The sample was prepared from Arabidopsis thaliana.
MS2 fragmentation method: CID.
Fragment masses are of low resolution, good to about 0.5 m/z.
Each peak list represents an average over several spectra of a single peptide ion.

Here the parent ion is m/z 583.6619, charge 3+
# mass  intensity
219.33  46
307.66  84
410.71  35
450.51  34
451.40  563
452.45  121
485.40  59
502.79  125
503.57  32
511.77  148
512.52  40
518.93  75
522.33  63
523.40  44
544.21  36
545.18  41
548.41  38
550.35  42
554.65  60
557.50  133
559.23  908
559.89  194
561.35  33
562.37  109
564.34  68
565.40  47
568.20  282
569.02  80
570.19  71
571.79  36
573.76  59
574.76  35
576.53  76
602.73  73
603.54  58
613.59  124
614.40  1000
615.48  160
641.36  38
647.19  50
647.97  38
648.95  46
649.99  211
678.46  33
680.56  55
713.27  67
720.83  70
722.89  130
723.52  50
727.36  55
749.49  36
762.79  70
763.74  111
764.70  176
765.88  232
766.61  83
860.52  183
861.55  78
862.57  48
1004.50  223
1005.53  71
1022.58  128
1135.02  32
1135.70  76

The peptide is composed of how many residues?
Residues: 10.

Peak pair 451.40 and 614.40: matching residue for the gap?
A gap of 163.00 fits tyrosine (Y), residue mass 163.06.

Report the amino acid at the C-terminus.
Lysine, i.e. K.

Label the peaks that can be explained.
614.40  y2
559.23  b8-H2O^2+
451.40  y1
568.20  b8^2+
1004.50  b7-H2O
649.99  b9^2+
615.48  y2 isotope
511.77  b7^2+
1022.58  b7
502.79  b7-H2O^2+
452.45  y1 isotope
307.66  y2^2+
1135.70  b8
1005.53  b7-H2O isotope
749.49  b4
678.46  b3

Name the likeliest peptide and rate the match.
[+304.2054]-MEIAADSLYK[+304.2054]
Assignment confidence: almost certain
Alternative assignments: none

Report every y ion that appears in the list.
y1 and y2.

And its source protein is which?
Pyruvate dehydrogenase E1 component subunit alpha-1, mitochondrial (E1 ALPHA, P52901), residues 72 to 81; number of other genes with the same peptide: 1.

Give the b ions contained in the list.
b3, b4, b7, b8 and b9.

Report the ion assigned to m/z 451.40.
m/z 451.40 is identified as y1, representing the last residue (K), charge 1+.